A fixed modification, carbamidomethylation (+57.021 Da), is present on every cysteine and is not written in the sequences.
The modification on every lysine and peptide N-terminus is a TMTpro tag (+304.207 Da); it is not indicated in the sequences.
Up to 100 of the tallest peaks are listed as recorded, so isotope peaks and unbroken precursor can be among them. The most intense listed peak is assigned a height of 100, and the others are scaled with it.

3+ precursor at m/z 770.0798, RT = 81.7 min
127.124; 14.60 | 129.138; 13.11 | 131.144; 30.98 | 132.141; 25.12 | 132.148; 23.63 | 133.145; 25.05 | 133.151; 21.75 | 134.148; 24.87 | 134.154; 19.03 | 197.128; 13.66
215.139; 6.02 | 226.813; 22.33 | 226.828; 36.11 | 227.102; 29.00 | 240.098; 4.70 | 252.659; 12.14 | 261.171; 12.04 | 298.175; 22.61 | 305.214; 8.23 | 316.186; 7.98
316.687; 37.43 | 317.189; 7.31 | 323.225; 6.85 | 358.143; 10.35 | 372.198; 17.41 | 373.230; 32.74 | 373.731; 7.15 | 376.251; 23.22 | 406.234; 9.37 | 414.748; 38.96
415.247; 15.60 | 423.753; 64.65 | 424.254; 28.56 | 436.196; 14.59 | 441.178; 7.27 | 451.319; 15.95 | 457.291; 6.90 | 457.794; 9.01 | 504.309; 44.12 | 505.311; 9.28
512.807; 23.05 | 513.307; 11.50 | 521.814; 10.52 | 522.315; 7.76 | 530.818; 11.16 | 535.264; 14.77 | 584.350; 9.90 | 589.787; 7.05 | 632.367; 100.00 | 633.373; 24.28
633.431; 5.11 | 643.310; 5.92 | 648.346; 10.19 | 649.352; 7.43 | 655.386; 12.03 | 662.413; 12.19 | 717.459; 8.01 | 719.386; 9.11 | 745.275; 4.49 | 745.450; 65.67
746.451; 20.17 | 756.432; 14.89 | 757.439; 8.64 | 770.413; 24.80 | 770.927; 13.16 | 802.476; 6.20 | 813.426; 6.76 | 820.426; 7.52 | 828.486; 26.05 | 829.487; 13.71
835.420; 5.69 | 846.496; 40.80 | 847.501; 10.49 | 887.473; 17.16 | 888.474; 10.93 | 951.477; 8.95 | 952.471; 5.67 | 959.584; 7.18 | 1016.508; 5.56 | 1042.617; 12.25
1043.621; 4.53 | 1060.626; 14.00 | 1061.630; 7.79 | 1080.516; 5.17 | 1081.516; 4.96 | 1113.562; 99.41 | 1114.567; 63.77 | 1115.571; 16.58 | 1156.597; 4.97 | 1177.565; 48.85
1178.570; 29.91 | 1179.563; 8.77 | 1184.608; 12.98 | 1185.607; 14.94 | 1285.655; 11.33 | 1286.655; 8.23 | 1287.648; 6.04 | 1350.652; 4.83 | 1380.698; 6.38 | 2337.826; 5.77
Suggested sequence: AQQLTLTAPEMTALVGGM(ox)R
Posterior probability: 0.99
Next best: none
Calculated mass: 2307.2251 Da
Mass error: -3.3 ppm
Explained intensity: 66%
Bond coverage: 15 of 18
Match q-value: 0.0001
Observed mass: 2307.218 Da
Order not shown by the fragments: G16-R19
Assigned peaks:
m/z 127.124: reporter ion
m/z 129.138: reporter ion
m/z 131.144: reporter ion
m/z 132.141: reporter ion
m/z 132.148: reporter ion
m/z 133.145: reporter ion
m/z 133.151: reporter ion
m/z 134.148: reporter ion
m/z 134.154: reporter ion
m/z 298.175: TLT-18 internal
m/z 305.214: tag ion
m/z 316.186: TLT internal
m/z 358.143: PEM internal
m/z 372.198: y4-64
m/z 376.251: b1
m/z 436.196: y4
m/z 504.309: b2
m/z 505.311: b2 M+1
m/z 535.264: y5
m/z 584.350: y6-64
m/z 632.367: b3
m/z 633.373: b3 M+1
m/z 643.310: PEMTAL internal
m/z 648.346: y6
m/z 649.352: y6 M+1
m/z 655.386: y7-64
m/z 717.459: a4
m/z 719.386: y7
m/z 745.450: b4
m/z 746.451: b4 M+1
m/z 756.432: y8-64
m/z 757.439: y8-64 M+1
m/z 820.426: y8
m/z 828.486: b5-18
m/z 829.487: b5-18 M+1
m/z 846.496: b5
m/z 847.501: b5 M+1
m/z 887.473: y9-64
m/z 888.474: y9-64 M+1
m/z 951.477: y9
m/z 959.584: b6
m/z 1042.617: b7-18
m/z 1043.621: b7-18 M+1
m/z 1060.626: b7
m/z 1061.630: b7 M+1
m/z 1080.516: y10
m/z 1081.516: y10 M+1
m/z 1113.562: y11-64
m/z 1114.567: y11-64 M+1
m/z 1115.571: y11-64 M+2
m/z 1177.565: y11
m/z 1178.570: y11 M+1
m/z 1184.608: y12-64
m/z 1185.607: y12-64 M+1
m/z 1285.655: y13-64
m/z 1286.655: y13-64 M+1
m/z 1287.648: y13-64 M+2

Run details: Protease for the digest: trypsin. These spectra were measured on Orbitrap Fusion Lumos.